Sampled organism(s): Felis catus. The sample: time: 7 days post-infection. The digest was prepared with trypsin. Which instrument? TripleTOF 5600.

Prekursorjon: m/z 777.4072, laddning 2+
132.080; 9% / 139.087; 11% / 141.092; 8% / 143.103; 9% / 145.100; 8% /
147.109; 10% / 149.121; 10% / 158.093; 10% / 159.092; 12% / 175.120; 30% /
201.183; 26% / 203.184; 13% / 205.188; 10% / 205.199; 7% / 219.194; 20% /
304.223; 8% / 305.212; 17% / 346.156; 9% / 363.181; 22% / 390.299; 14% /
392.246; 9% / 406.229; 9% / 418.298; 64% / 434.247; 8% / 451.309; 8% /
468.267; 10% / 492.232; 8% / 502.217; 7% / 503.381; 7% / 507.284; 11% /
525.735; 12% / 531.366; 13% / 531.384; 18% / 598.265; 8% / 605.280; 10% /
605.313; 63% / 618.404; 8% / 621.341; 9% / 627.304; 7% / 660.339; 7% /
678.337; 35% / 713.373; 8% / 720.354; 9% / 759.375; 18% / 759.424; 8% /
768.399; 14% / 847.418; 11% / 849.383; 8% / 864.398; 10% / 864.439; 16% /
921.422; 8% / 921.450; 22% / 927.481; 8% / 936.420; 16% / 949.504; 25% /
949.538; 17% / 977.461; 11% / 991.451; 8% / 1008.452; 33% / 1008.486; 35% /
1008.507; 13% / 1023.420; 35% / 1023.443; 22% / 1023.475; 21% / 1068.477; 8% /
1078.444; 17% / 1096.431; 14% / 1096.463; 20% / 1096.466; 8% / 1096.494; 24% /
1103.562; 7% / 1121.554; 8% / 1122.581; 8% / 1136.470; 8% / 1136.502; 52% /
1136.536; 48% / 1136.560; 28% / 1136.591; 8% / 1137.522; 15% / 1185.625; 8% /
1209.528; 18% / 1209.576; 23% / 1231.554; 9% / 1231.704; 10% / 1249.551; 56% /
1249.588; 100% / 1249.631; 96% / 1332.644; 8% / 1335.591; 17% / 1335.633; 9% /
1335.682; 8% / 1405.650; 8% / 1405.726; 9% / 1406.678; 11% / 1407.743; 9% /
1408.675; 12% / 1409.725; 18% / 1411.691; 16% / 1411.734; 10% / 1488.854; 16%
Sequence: (+304.21)-LLSSEDIEGMR (near certain)
Backbone bonds with an ion: 8 of 10
Protein: C6H2-type domain-containing protein (METAP1, A0ABI7ZYM2)
Residues: 130-140
Observed mass: 1552.800 Da
Assignments: y1-NH3 (158.093) | y1 (175.120) | cleaved tag (305.212) | y3-NH3 (346.156) | y3 (363.181) | a1 (390.299) | b1 (418.298) | y4 (492.232) | a2 (503.381) | b2 (531.384) | y5 (605.313) | b3 (618.404) | prec-H2O 2+ (768.399) | y7 (849.383) | y8 (936.420) | b6 (949.504) | y9 (1023.443) | y10 (1136.536)